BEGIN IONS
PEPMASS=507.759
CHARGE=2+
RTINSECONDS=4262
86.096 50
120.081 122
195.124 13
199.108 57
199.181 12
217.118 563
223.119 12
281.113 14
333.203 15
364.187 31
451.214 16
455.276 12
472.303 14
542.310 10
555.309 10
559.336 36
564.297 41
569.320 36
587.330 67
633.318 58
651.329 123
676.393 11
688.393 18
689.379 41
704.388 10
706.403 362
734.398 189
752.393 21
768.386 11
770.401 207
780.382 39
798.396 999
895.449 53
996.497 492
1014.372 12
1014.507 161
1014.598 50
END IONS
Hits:
#1 RM(ox)FLSFPT (99%)
PTMs: oxidation on M2; Molecular formula: C47H71N11O12S; Theoretical neutral mass: 1013.5004 Da; Backbone bonds with an ion: 5 of 7; Order not shown by the fragments: R1-F3
Fragment assignments: y2 (217.118), y3 (364.187), b3 (451.214), b4 (564.297), b5 (651.329), b6 (798.396), b7 (895.449), y2-H2O (199.108), b5-CH4SO (587.330), b5-H2O (633.318), b6-CH4SO (734.398), b6-H2O (780.382), a6 (770.401), precursor (1014.507), L/I immonium (86.096), F immonium (120.081)

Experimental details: Sample: Homo sapiens. Protease digestion: not performed. The data come from Orbitrap Fusion.